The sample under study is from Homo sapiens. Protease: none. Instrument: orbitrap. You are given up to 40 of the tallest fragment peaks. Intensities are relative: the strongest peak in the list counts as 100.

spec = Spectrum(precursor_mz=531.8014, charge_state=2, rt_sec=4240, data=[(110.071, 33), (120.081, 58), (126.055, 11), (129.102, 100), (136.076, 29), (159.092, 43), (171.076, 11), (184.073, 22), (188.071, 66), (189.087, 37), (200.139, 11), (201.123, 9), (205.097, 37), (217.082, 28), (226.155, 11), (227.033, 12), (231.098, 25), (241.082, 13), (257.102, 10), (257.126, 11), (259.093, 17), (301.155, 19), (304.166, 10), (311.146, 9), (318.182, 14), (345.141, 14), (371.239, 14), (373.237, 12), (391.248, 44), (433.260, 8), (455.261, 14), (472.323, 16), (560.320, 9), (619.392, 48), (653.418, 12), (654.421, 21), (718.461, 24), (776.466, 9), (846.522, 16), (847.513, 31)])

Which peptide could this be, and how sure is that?
SEQVFALRL 99%

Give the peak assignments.
  120.081 immonium F
  189.087 a2
  217.082 b2
  318.182 internal-VFA
  345.141 b3
  472.323 y4
  619.392 y5
  718.461 y6
  846.522 y7

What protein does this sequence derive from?
Oxysterols receptor LXR-alpha (NR1H3, Q13133), residues 422 to 430; number of other genes with the same peptide: 1.

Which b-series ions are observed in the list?
b2 and b3.